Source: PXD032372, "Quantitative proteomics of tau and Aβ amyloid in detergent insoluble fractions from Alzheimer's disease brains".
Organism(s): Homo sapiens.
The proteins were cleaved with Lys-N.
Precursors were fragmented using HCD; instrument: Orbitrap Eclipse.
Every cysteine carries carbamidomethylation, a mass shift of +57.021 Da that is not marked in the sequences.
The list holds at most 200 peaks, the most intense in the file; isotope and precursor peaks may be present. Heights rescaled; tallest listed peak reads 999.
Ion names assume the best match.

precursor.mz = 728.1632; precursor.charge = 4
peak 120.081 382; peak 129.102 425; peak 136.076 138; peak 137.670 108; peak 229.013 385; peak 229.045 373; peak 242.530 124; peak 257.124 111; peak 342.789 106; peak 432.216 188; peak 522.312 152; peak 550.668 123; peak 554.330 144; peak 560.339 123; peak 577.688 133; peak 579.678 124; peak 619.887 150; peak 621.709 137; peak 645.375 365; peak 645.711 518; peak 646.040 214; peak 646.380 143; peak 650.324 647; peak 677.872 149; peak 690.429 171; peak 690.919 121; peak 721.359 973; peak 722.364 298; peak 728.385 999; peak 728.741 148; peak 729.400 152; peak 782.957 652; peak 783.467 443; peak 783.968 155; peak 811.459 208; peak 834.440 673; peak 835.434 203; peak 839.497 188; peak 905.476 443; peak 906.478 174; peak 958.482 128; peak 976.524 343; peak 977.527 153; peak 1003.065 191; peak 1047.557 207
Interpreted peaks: 120.081 immonium F | 257.124 int AQG | 432.216 y4 | 522.312 b16^3 | 621.709 b19^3 | 645.375 b20^3 | 645.711 b20^3 isotope | 646.040 b20^3 2nd isotope | 646.380 b20^3 3rd isotope | 650.324 y6 | 690.429 b14^2 | 721.359 y7 | 722.364 y7 isotope | 782.957 b16^2 | 834.440 y8 | 839.497 b8 | 905.476 y9 | 906.478 y9 isotope | 976.524 y10 | 977.527 y10 isotope | 1003.065 b21^2 | 1047.557 y11
Best hit: GRLDGKVIILTAAAQGIGQAAALAFAREGA (0.90)
Precursor mass error: -0.3 ppm
Intensity explained: 59%
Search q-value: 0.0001
Residues whose order the peaks leave open: G1-I8, I9-A14, Q15-G16, I17-Q19, F25-A26, R27-A30